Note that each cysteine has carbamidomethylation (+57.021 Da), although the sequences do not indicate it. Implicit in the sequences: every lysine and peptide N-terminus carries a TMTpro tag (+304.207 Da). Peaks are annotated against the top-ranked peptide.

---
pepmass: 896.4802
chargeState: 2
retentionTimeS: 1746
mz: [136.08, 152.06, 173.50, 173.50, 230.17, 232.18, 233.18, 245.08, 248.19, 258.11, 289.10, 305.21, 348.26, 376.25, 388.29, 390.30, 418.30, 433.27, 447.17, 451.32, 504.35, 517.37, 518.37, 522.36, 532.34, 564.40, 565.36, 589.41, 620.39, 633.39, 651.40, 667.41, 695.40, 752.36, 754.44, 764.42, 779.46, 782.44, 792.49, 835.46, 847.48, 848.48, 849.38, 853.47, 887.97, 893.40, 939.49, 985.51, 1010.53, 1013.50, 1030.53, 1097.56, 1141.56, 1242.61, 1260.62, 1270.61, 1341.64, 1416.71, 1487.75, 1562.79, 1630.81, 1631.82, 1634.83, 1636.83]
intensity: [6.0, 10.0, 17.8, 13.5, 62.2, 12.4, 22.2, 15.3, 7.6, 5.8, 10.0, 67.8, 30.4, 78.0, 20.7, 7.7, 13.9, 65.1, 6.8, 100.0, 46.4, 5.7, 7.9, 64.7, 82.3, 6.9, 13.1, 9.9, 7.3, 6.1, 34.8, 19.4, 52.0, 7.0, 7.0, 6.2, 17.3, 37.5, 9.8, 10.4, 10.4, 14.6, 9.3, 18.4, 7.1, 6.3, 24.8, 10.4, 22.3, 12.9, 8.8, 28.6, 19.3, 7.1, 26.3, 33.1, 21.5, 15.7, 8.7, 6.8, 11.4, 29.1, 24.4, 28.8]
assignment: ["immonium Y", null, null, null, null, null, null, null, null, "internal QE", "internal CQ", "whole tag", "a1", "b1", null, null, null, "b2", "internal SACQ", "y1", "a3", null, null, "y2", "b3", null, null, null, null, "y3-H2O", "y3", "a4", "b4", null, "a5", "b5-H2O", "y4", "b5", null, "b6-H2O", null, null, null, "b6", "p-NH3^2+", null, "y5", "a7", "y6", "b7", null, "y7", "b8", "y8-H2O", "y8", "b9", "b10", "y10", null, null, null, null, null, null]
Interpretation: AGVYSACQEAK, probability 0.99
Elemental formula: C65[13C]14H128N16[15N]4O24S; Theoretical neutral mass: 1790.9482 Da; Mass error: -1.3 ppm; Explained intensity: 70%; Bond coverage: 10 of 10; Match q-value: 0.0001; Measured neutral mass: 1790.946 Da

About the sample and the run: Species sampled: Rattus norvegicus. Cleaved with trypsin. Fragmentation: HCD; instrument: Orbitrap Fusion.